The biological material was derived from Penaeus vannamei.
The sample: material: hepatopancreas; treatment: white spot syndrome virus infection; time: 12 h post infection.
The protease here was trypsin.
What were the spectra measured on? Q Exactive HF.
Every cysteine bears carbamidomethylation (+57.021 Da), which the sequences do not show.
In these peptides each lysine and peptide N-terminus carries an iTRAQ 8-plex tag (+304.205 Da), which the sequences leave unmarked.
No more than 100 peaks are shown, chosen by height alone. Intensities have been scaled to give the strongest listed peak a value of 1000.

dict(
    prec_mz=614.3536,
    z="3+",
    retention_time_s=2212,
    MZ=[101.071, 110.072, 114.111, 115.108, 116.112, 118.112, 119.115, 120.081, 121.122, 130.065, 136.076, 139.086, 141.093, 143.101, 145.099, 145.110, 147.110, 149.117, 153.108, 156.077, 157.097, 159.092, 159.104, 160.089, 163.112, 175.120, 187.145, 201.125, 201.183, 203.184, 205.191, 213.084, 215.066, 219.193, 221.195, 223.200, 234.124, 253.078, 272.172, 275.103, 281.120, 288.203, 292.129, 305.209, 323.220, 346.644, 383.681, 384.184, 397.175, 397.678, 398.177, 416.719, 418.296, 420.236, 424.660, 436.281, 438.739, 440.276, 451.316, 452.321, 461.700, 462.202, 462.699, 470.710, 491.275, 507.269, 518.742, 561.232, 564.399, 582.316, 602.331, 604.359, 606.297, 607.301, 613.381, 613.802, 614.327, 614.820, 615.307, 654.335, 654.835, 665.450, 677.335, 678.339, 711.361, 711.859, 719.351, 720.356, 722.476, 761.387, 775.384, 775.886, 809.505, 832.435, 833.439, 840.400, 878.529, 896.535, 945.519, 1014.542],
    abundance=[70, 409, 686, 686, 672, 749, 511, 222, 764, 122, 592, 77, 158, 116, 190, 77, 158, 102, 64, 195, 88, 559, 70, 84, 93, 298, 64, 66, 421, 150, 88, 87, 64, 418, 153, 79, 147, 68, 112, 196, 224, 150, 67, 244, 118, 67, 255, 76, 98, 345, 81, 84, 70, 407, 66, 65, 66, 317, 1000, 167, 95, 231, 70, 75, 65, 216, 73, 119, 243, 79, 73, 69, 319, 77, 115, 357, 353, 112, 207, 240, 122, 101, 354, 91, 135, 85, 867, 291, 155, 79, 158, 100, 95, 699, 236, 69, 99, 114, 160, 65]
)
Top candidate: DSPDLLSSGTIK [secure]
Mods: only the fixed ones | Elemental formula: C66[13C]14H137N19[15N]2O27 | Calculated monoisotopic mass: 1840.0403 Da | Share of listed intensity explained: 42% | Bond coverage: 10 of 11 | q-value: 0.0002 | Source protein: Protein-L-isoaspartate(D-aspartate) O-methyltransferase (C7M84_003823, A0A3R7MBQ4) | Position in protein: 126-137 | Species: Penaeus vannamei | Order not shown by the fragments: P3-D4
Ions assigned: y1 +K = 451.32 | y2 +I = 564.40 | y3 +T = 665.45 | y4 +G = 722.48 | y5 +S = 809.51 | y6 +S = 896.54 | b1 +D = 420.24 | b2 +S = 507.27 | b4 +PD = 719.35 | b5 +L = 832.44 | b6 +L = 945.52 | y6-H2O = 878.53 | b7-H2O = 1014.54 | reporter = 114.11 | reporter = 115.11 | reporter = 116.11 | reporter = 118.11 | reporter = 119.12 | reporter = 121.12 | y1 isotope = 452.32 | b4 isotope = 720.36 | b5 isotope = 833.44